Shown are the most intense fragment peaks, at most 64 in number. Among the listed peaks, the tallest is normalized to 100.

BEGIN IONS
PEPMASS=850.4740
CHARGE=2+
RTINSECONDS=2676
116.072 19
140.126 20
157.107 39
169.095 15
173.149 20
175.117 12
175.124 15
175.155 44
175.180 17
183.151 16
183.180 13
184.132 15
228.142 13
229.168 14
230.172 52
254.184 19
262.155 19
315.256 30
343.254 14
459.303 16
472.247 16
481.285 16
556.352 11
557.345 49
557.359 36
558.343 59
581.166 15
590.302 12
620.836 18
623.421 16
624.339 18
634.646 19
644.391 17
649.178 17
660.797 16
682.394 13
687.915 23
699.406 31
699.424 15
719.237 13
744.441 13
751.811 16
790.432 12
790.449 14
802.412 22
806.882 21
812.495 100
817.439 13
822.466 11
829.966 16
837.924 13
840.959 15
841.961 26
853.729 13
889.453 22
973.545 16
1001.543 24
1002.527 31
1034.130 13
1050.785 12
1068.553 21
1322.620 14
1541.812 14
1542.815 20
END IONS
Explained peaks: 175.117 (y(1)); 262.155 (y(2)); 699.406 (y(6)); 812.495 (y(7)); 343.254 (b(1)); 557.345 (b(3)); 644.391 (b(4)); 1001.543 (b(7)); 157.107 (y(1)-H2O); 472.247 (y(4)-NH3); 682.394 (y(6)-NH3); 315.256 (a(1)); 973.545 (a(7)); 841.961 (p-NH3++); 230.172 (intact tag)
Match: (+229.16)-IVDSEDLPLNISR
Assignment confidence: high
Formula: C71[13C]4H127N18[15N]O25
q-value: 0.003
Source protein: Heat shock protein 90 (HaLaN_26538, A0A6A0A6F3)
Position in protein: 327-339
Observed mass: 1698.933 Da
Termini: one end was not made by the enzyme

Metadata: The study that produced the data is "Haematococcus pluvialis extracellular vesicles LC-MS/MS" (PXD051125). The study profiles the proteins of extracellular vesicles isolated from the culture medium of the microalga Haematococcus pluvialis at three growth stages (green vegetative motile, green nonmotile, red nonmotile cyst), grown under high light and sodium acetate stress. Two biological replicates per stage were TMT-labelled, pooled, and fractionated by HPLC before LC-MS/MS. EVs isolated from culture medium; proteins extracted with an exosome protein kit, reduced with DTT, alkylated with iodoacetamide, trypsin digested, C18 desalted, TMT labelled, HPLC fractionated, LC-MS/MS, MaxQuant. Sample details: organism: Haematococcus pluvialis; material: extracellular vesicles from culture medium; treatment: high light (350 µmol/m2/s) and sodium acetate (45 mM) stress; extract: exosome protein extraction kit, tryptic peptides; method: TMT labelling, HPLC fractionation, LC-MS/MS. The enzyme used for digestion was trypsin.